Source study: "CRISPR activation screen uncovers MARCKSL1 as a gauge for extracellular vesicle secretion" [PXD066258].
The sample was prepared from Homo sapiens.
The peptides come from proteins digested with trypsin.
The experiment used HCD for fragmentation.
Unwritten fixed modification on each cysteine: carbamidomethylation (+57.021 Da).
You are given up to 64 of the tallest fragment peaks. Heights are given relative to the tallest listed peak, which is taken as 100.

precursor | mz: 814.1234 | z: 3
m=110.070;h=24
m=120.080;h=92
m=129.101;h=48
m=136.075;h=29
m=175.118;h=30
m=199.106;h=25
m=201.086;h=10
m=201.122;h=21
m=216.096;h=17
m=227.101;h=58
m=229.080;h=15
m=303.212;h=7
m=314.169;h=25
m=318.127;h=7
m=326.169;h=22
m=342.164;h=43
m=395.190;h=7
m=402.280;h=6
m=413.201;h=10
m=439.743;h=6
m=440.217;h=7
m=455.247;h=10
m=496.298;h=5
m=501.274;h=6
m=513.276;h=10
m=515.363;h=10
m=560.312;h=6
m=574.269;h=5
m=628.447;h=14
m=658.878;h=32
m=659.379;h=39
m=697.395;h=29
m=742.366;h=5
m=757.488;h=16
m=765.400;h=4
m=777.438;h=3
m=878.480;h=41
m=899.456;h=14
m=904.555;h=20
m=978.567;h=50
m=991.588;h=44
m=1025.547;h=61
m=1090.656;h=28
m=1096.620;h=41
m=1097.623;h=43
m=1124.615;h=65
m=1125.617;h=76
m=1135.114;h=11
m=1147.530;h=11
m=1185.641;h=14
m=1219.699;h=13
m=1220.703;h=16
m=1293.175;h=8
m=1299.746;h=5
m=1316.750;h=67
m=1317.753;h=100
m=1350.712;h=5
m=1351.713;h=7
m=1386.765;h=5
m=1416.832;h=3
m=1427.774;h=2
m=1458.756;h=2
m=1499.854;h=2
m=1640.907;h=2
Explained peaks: 175.118 -> y1, 303.212 -> y2, 402.280 -> y3, 515.363 -> y4, 628.447 -> y5, 757.488 -> y6, 904.555 -> y7, 991.588 -> y8, 496.298 -> y8 2+, 1090.656 -> y9, 1219.699 -> y10, 1316.750 -> y11, 658.878 -> y11 2+, 765.400 -> b8, 878.480 -> b9, 439.743 -> b9 2+, 1025.547 -> b10, 513.276 -> b10 2+, 1124.615 -> b11, 1350.712 -> b13, 1096.620 -> a11, 326.169 -> int VPE, 413.201 -> int PEVS, 120.080 -> imm F, 659.379 -> y11 2+ iso1, 1097.623 -> a11 iso1, 1125.617 -> b11 iso1, 1220.703 -> y10 iso1, 1317.753 -> y11 iso1, 1351.713 -> b13 iso1
Plausible peptides:
  NATGPRPALFVPEVSFELLVKR | 0.98
PTMs: none
Calculated mass: 2439.3638 Da
Backbone bonds with an ion: 14 of 21
Protein: Dynamin-1-like protein (DNM1L, O00429)
Taxon: Homo sapiens
Observed mass: 2439.348 Da
Residues the ladder does not order: N1-A8